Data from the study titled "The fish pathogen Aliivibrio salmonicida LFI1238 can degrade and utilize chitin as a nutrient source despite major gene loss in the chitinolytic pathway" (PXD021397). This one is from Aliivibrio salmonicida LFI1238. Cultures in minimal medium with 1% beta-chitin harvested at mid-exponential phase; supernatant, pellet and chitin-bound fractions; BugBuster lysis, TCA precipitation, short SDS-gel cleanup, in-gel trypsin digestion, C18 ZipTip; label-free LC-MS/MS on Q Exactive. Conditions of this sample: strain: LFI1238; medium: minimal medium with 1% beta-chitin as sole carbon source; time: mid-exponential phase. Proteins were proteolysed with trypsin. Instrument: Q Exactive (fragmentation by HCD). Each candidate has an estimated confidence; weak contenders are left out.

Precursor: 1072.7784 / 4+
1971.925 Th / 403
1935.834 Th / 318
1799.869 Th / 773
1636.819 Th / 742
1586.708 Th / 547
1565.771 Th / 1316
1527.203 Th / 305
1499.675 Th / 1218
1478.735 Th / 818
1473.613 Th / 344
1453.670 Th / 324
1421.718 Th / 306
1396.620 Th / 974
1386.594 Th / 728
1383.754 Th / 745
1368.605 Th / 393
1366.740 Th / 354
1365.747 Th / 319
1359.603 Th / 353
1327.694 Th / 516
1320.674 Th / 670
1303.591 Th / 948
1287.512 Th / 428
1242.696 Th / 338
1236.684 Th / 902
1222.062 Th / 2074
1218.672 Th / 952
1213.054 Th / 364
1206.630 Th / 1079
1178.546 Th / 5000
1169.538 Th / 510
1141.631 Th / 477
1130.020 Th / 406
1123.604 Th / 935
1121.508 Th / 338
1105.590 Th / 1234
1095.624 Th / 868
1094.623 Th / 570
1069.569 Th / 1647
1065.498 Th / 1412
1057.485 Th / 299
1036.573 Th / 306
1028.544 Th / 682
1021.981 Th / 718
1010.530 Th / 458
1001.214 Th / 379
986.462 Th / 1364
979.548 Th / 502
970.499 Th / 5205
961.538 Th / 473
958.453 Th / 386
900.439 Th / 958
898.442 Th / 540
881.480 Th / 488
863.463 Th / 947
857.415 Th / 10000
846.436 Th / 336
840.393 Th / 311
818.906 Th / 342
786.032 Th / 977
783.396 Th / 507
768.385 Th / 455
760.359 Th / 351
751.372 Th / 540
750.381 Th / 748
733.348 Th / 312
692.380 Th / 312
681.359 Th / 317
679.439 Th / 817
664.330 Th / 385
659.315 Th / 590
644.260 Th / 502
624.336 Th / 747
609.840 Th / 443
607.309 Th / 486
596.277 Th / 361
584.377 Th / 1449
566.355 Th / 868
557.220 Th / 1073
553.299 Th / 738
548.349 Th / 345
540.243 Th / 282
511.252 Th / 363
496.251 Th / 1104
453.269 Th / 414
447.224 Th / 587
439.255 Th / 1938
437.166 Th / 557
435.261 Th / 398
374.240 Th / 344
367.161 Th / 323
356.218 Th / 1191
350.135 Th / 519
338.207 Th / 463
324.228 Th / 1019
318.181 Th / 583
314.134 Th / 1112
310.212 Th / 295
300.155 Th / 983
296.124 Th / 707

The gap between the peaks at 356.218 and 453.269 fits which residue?
A gap of 97.051 fits proline (P), residue mass 97.053.

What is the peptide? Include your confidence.
ELLPLLDNAGSIFLGEYSPESAGDYASGTNHVLPTYGYTR (prob. 99%)

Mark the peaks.
y4 = 496.251, y5 = 659.315, y6 = 760.359, y7 = 857.415, y8 = 970.499, y9 = 1069.569, y10 = 1206.630, y11 = 1320.674, y12 = 1421.718, y13 = 1478.735, y14 = 1565.771, y14++ = 783.396, y15 = 1636.819, y15++ = 818.906, y16 = 1799.869, y16++ = 900.439, y18 = 1971.925, y18++ = 986.462, y19++ = 1021.981, y20++ = 1065.498, y21++ = 1130.020, y22++ = 1178.546, y22+++ = 786.032, y23++ = 1222.062, y24++ = 1303.591, y26++ = 1396.620, b3 = 356.218, b4 = 453.269, b5 = 566.355, b6 = 679.439, b9 = 979.548, b10 = 1036.573, b11 = 1123.604, b12 = 1236.684, b13 = 1383.754, y7-NH3 = 840.393, y21-NH3++ = 1121.508, y22-H2O++ = 1169.538, y23-H2O++ = 1213.054, y25-NH3++ = 1359.603, b3-H2O = 338.207, b4-H2O = 435.261, b5-H2O = 548.349, b9-H2O = 961.538, b11-H2O = 1105.590, b12-H2O = 1218.672, b13-H2O = 1365.747, SPE-H2O internal = 296.124, LGE internal = 300.155, VLP internal = 310.212, SPE internal = 314.134, FLG internal = 318.181, LLP internal = 324.228, GEY internal = 350.135, GEYS internal = 437.166, PLLD internal = 439.255, FLGE internal = 447.224, PLLDN internal = 553.299, PESAGD internal = 557.220, PLLDNA internal = 624.336, b13-H2O M+1 = 1366.740
Looks chimeric with: EGQQGLWVPISELNQYEFPEANVPILNK, 3+, precursor 1071.55. Ions: y3 = 374.240, y5 = 584.377, b8 = 898.442, y10 = 1094.623